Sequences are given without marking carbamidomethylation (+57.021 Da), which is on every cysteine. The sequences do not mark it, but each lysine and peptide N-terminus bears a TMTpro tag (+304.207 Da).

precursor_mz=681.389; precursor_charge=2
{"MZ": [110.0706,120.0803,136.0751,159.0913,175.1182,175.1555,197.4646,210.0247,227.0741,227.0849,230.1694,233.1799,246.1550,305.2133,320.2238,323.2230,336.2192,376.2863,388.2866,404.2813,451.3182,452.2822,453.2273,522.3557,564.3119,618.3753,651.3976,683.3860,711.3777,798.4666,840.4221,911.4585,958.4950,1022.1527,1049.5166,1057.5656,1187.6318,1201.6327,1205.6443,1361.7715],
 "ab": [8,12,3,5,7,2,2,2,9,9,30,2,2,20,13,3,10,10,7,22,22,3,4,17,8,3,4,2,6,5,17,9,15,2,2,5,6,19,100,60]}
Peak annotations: y1+ +K at 451.3182, y2+ +A at 522.3557, y3+ +E at 651.3976, y4+ +F at 798.4666, b3+ +MAG at 564.3119, b4+ +F at 711.3777, b5+ +E at 840.4221, b6+ +A at 911.4585, a4+ at 683.3860, p+ at 1361.7715, F immonium at 120.0803, intact tag at 305.2133
Interpretation: MAGFEAK
Confidence: 0.95
Modifications: only the fixed ones | Formula: C49[13C]14H102N10[15N]4O16S | Calculated monoisotopic mass: 1360.7670 Da | Share of listed intensity explained: 37% | Bond coverage: 4 of 6 | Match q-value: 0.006 | From protein: Proteasome (Prosome, macropain) subunit, beta type 7 (Psmb7, A6JEU7) | Residues: 1-7 | Taxon: Rattus norvegicus | Residues whose order the peaks leave open: M1-G3

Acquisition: The sample comes from Rattus norvegicus. Photo-proximity labeling with antibody-conjugated flavin photocatalysts was used in live primary rat neurons to biotinylate and recover proteins near the GluA1 subunit of AMPA receptors. Enriched proteins were quantified by TMT multiplexed proteomics to find interactors, leading to a calcium sensor involved in homeostatic plasticity. The sample: material: primary neurons. The proteins underwent trypsin digestion. Measured on Orbitrap Exploris 480. The software merged each recognised isotope cluster into one peak at charge 1.